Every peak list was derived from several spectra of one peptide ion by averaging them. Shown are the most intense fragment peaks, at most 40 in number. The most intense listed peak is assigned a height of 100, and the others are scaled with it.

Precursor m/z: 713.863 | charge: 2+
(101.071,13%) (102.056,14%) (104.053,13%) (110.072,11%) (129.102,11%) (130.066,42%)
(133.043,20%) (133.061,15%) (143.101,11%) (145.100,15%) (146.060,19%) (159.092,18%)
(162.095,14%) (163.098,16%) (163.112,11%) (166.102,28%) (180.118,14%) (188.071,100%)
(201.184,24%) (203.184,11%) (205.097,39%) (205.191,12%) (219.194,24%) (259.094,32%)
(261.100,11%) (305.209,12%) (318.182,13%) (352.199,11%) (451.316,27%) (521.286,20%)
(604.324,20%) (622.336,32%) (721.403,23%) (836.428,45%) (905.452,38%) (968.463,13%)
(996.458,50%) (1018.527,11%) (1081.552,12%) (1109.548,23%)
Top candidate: [iTRAQ8plex]-SETVDC[Carbamidomethyl]LIW
ID confidence: almost certain
Alternatives: none
PTMs: an iTRAQ 8-plex tag on the N-terminus and carbamidomethylation on C6; Matched intensity: 40%; Bonds covered: 7 of 8; From protein: Glutathione reductase (gor, P06715); Position in protein: 251-259; Residues the ladder does not order: S1-E2
Fragment annotation:
* 102.056 = imm. E
* 133.043 = imm. C(cam)
* 159.092 = imm. W
* 205.097 = y1
* 305.209 = cleaved tag
* 318.182 = y2
* 521.286 = b2
* 604.324 = b3-H2O
* 622.336 = b3
* 721.403 = b4
* 836.428 = b5
* 968.463 = a6
* 996.458 = b6
* 1081.552 = a7
* 1109.548 = b7

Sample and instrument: Origin (species): Escherichia coli. Fragmentation | HCD.